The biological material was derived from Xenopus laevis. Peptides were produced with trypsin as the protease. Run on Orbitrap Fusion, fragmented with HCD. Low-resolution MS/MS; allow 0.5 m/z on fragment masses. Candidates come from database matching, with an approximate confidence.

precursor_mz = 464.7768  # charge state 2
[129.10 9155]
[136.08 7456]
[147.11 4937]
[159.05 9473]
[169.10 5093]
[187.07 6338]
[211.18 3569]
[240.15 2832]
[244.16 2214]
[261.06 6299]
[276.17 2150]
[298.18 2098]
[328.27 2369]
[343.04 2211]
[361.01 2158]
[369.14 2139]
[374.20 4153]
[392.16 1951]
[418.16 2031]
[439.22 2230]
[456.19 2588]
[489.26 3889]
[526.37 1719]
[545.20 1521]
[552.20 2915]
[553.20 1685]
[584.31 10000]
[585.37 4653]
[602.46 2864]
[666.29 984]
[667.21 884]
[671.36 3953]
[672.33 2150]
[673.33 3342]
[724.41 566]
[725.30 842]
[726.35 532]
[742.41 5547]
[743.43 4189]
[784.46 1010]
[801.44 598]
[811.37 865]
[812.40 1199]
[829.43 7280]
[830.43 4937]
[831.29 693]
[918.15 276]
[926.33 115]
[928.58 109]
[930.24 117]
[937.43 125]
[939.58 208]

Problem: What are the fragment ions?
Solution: y1 147.11; y2 261.06; y3 374.20; y5 584.31; y6 671.36; y7 742.41; y8 829.43; b2 187.07; y1-H2O 129.10; y7-H2O 724.41; y7-NH3 725.30; y8-H2O 811.37; y8-NH3 812.40; b2-H2O 169.10; b3-H2O 240.15; a2 159.05; y4^2 or y2-NH3 244.16; y5 isotope 585.37; y6 isotope 672.33; y8 isotope 830.43

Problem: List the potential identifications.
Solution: VSASPLLNK - very high

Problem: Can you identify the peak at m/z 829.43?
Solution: The peak at m/z 829.43 belongs to y8, i.e. the last 8 residues (SASPLLNK), charge 1+.

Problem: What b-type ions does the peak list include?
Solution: b2.

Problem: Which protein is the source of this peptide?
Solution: Transferrin receptor protein 1 (tfrc.L, A0A1L8G9X7), residues 507 to 515; the same sequence is also encoded elsewhere (other genes: 1).